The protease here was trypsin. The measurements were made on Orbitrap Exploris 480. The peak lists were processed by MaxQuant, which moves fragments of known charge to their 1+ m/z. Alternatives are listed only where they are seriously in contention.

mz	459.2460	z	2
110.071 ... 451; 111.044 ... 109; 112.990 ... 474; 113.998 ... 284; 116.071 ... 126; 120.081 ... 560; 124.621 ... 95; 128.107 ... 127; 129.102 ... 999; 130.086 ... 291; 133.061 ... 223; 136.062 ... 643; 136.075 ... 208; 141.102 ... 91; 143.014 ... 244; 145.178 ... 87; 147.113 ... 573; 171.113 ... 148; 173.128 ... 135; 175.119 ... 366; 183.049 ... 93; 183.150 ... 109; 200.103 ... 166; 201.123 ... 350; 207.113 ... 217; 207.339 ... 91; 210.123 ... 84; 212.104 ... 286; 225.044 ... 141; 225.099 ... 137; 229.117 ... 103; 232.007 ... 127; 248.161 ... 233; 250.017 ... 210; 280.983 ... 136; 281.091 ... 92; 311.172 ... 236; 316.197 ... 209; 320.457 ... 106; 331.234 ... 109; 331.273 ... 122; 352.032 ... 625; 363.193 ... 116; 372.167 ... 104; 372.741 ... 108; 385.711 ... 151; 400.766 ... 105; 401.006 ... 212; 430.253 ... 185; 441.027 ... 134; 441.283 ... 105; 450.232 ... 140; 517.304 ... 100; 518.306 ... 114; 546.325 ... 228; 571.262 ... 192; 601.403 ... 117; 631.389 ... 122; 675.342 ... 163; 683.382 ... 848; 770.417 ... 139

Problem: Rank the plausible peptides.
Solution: FSHAQVTK (99%)

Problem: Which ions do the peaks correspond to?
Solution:
* 147.113 = y1+ +K
* 248.161 = y2+ +T
* 546.325 = y5+ +AQV
* 683.382 = y6+ +H
* 770.417 = y7+ +S
* 385.711 = y7++
* 372.167 = b3+ +FSH
* 571.262 = b5+ +AQ
* 129.102 = y1-H2O+
* 130.086 = y1-NH3+
* 207.113 = a2+
* 110.071 = immonium H
* 120.081 = immonium F

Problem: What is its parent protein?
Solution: Acetyl-CoA carboxylase 1 (ACACA, Q13085), residues 1029 to 1036.

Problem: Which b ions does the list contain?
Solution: b3 and b5.